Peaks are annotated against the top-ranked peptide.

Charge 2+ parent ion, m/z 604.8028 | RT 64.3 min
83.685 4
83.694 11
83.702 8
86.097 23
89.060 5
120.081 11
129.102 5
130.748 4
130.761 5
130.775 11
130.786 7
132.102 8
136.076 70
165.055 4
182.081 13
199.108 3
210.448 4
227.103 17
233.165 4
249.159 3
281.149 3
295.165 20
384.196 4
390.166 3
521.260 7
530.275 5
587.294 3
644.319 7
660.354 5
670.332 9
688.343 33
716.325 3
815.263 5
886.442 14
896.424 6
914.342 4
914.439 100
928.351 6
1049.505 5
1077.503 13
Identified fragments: y1 +L (132.10) | y2 +Y (295.17) | y4 +PE (521.26) | b4 (530.28) | b5 +G (587.29) | b6 +T (688.34) | b8 +PE (914.44) | b9 +Y (1077.50) | b6-H2O (670.33) | b7-H2O++ (384.20) | b8-H2O (896.42) | a8 (886.44) | a9 (1049.51) | internal-TP (199.11) | internal-PE (227.10) | internal-PEY (390.17) | imm(L/I) (86.10) | imm(Y) (136.08)
Suggested sequence: REIMGTPEYL
Assignment confidence: 0.99
Modified residues: none; Elemental formula: C53H85N13O17S; From protein: Serine/threonine-protein kinase 17B (STK17B, O94768); Position in protein: 193-202; Taxon: Homo sapiens; Precursor neutral mass: 1207.591 Da

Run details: Sample source (organism): Homo sapiens. The experiment did not involve protease digestion of the sample. Instrument used: orbitrap.